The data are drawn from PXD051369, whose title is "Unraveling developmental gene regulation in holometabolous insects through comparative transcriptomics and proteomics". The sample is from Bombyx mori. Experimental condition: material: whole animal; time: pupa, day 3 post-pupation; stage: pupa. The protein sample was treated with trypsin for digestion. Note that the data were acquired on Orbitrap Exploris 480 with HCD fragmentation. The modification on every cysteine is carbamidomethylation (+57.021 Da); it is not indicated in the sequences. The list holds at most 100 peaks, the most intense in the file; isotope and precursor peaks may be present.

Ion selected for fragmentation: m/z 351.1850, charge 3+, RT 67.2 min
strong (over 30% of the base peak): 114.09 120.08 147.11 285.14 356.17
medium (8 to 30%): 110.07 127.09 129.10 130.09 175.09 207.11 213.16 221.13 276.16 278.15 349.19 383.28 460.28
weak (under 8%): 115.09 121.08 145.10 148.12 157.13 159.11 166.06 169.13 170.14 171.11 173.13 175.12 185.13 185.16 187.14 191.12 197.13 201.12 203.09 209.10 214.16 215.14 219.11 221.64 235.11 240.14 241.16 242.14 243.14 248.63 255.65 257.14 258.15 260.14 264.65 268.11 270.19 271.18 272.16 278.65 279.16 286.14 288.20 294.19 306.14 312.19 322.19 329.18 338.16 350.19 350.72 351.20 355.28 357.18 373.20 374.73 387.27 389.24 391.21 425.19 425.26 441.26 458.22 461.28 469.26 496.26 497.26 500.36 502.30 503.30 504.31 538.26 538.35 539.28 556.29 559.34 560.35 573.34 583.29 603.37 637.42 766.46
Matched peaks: 120.08 Imm-F, 147.11 y1, 285.14 b2, 356.17 b3, 349.19 y3, 278.15 y2, 129.10 y1-H2O, 130.09 y1-NH3, 175.09 internal AM-CO, 207.11 internal SF-CO, 110.07 Imm-H, 121.08 Imm-F isotope, 496.26 y4, 469.26 b4, 357.18 b3 isotope, 286.14 b2 isotope, 185.13 internal AI, 350.19 y3 isotope, 219.11 internal FA, 209.10 internal HA, 556.29 b5, 157.13 internal AI-CO, 257.14 a2, 173.13 internal IS-CO, 306.14 internal SFA, 235.11 internal SF, 191.12 internal FA-CO, 583.29 y5, 260.14 y2-H2O, 441.26 a4, 279.16 y2 isotope, 351.20 y3 2nd isotope, 203.09 internal AM, 148.12 y1 isotope, 338.16 b3-H2O, 201.12 internal IS, 497.26 y4 isotope, 248.63 y4²⁺, 278.65 b5²⁺, 322.19 internal HAI
Top hit: FHAISFAMK (prob. 0.99)
Mods: none; Calculated monoisotopic mass: 1050.5321 Da; Error: +1.0 ppm; Share of listed intensity explained: 62%; Bond coverage: 7 of 8; Neutral mass: 1050.533 Da; Residues the ladder does not order: F1-H2